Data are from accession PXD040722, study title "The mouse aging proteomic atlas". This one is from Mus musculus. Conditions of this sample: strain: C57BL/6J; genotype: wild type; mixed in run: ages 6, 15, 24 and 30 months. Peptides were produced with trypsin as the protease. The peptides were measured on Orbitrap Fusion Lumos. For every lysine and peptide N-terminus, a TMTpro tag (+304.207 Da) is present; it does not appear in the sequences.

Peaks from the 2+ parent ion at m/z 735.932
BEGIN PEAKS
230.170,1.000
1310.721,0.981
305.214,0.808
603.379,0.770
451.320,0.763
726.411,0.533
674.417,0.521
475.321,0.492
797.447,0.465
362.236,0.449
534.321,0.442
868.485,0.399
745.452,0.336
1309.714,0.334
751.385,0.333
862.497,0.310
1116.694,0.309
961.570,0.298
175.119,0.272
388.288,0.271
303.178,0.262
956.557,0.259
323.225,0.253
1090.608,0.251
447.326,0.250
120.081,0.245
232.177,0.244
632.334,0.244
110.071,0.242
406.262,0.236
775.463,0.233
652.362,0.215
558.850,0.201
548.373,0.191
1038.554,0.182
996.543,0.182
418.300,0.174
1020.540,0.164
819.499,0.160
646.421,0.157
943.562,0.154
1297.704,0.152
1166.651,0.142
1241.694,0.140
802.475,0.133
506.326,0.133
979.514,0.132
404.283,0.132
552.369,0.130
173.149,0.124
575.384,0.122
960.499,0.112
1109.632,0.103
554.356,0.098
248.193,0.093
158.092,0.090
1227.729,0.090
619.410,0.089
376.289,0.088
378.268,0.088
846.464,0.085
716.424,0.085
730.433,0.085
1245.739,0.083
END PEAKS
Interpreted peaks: y1+ +K at 451.320; y3+ +GW[Dioxidation] at 726.411; y4+ +A at 797.447; y5+ +A at 868.485; y6+ +Q at 996.543; y7+ +L at 1109.632; b1+ +G at 362.236; b2+ +L at 475.321; b3+ +Q at 603.379; b4+ +A at 674.417; b5+ +A at 745.452; b6+ +G at 802.475; b7+ +W[Dioxidation] at 1020.540; y2-NH3+ at 652.362; y6-NH3+ at 979.514; a2+ at 447.326; a3+ at 575.384; a4+ at 646.421; tag ion at 305.214
Peptide candidates: {"GLQAAGW[Dioxidation]K": "90%"}
Modifications: dioxidation on W7 | Calculated mass: 1469.8488 Da | Bond coverage: 7 of 7 | Protein: RUS family member 1 (Rusf1, Q91W34) | Protein's organism: Mus musculus | Observed mass: 1469.849 Da | Order taken from the database: none